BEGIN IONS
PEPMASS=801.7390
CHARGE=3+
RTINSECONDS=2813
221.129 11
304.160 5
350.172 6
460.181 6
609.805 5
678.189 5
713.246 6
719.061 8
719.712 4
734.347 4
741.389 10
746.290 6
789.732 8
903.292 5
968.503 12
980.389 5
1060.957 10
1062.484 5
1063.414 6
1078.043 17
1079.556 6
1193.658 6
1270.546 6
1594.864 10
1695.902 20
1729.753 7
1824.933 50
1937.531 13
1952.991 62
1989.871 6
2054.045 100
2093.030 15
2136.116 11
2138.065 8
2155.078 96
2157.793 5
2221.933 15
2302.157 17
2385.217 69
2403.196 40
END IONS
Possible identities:
* TFTTQETLSNSETIKEWFLK - 0.90
Formula: C109H167N25O36; Theoretical neutral mass: 2402.2006 Da; Mass error: -2.2 ppm; Intensity explained: 66%; Organism: Flavobacterium johnsoniae; Observed mass: 2402.195 Da; Residues whose order the peaks leave open: S9-S11, E12-K20
Annotation: 221.129: a2 | 350.172: b3 | 741.389: y12^2+ | 968.503: y16-NH3^2+ | 1078.043: y18^2+ | 1193.658: y9 | 1594.864: y13 | 1695.902: y14 | 1824.933: y15 | 1952.991: y16 | 2054.045: y17 | 2138.065: y18-NH3 | 2155.078: y18 | 2302.157: y19 | 2403.196: precursor

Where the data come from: Taxonomy: Flavobacterium johnsoniae. Enzyme used for proteolysis: trypsin. Instrument = timsTOF Pro.